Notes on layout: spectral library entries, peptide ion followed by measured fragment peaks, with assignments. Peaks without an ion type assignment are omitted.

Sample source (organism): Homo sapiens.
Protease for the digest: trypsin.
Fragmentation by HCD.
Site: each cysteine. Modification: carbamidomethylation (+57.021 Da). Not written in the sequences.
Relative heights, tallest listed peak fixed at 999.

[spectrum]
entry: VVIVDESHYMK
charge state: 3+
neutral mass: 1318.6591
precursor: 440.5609
Peak mz intensity ion
1 110.072 77 immonium H
2 129.103 149 y1-18
3 130.087 79 y1-17
4 136.076 148 immonium Y
5 147.113 170 y1
6 171.150 970 a2
7 185.165 795 internal VI-28
8 199.145 334 b2
9 213.160 270 internal VI
10 215.103 46 internal VD
11 278.155 62 y2
12 301.130 59 internal HY
13 328.188 47 internal IVD
14 388.162 49 internal SHY
15 455.193 119 y7^2
16 469.168 117 internal DESH
17 504.728 289 y8^2
18 561.271 104 y9^2
19 578.273 102 y4
20 665.308 159 y5
21 794.356 217 y6
22 891.372 63 y7-18
23 909.379 999 y7
24 1008.450 497 y8
Confidence: near certain

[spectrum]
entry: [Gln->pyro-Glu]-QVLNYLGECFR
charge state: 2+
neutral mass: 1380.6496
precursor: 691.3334
Peak mz intensity ion
1 175.119 81 y1
2 183.112 43 a2
3 228.134 279 internal LN
4 250.117 64 internal NY-28
5 278.113 28 internal NY
6 324.191 138 b3
7 391.196 80 internal LNY
8 410.239 71 a4
9 438.235 184 b4
10 482.216 103 y3
11 601.297 383 b5
12 611.258 74 y4
13 668.281 999 y5
14 781.365 529 y6
15 944.435 285 y7
16 1058.469 103 y8
Confidence: near certain